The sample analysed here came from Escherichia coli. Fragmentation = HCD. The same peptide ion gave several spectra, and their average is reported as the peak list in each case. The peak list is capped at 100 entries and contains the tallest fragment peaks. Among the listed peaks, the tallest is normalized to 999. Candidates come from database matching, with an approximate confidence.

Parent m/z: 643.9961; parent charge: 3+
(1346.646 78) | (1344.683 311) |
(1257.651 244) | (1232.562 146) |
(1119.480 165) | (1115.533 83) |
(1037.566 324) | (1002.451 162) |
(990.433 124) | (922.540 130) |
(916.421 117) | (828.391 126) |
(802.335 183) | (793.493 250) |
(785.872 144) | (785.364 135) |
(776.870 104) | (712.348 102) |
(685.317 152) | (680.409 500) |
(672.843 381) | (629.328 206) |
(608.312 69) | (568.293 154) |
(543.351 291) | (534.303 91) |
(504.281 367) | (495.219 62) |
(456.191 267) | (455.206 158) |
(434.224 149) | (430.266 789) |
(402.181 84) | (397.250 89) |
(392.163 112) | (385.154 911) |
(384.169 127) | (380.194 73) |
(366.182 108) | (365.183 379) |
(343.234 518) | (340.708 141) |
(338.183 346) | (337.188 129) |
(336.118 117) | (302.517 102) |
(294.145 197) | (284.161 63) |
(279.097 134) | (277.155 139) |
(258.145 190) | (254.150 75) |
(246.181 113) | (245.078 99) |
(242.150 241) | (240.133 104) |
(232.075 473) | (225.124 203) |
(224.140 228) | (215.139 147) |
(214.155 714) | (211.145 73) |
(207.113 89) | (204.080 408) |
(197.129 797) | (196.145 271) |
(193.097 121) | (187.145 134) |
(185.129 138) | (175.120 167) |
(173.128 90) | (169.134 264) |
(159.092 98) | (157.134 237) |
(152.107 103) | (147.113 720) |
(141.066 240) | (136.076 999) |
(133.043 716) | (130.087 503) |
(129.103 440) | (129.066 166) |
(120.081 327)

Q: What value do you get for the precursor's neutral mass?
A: 1928.966 Da; that is (m/z − 1.00728) times 3.

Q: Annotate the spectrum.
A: y_1 +K 147.113, y_2 +V 246.181, y_3 +P 343.234, y_4 +S 430.266, y_5 +I 543.351, y_6 +H 680.409, y_6++ 340.708, y_7 +L 793.493, y_7++ 397.250, y_8 +E 922.540, y_9 +D 1037.566, y_11 +GY 1257.651, y_11++ 629.328, y_12 +S 1344.683, y_12++ 672.843, b_2 +QL 242.150, b_3 +C(cam) 402.181, y_1-H2O 129.103, y_1-NH3 130.087, b_2-H2O 224.140, b_2-NH3 225.124, b_3-H2O 384.169, b_3-NH3 385.154, b_4-H2O 455.206, b_4-NH3 456.191, b_5-H2O 568.293, b_7-H2O 712.348, b_9-H2O 990.433, b_10-H2O 1119.480, b_11-H2O 1232.562, b_12-H2O++ 685.317, b_14-H2O++ 785.364, a_2 214.155, int. AL-CO 157.134, int. PV-CO 169.134, int. AL 185.129, int. PV 197.129, int. C(cam)A-CO 204.080, int. C(cam)A 232.075, int. LSG-H2O 240.133, int. DE 245.078, int. LSG 258.145, int. YD 279.097, int. SPV 284.161, int. GYD 336.118, int. HIS 338.183, int. ELH 380.194, int. DELH 495.219, imm C(cam) 133.043, imm Y 136.076, b_14-H2O++ M+1 785.872

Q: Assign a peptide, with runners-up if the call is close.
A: QLC(cam)ALSGYDELHISPVK
Est. probability: 0.99

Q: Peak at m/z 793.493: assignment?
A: m/z 793.493 represents y_7, namely the last 7 residues (LHISPVK), charge 1+.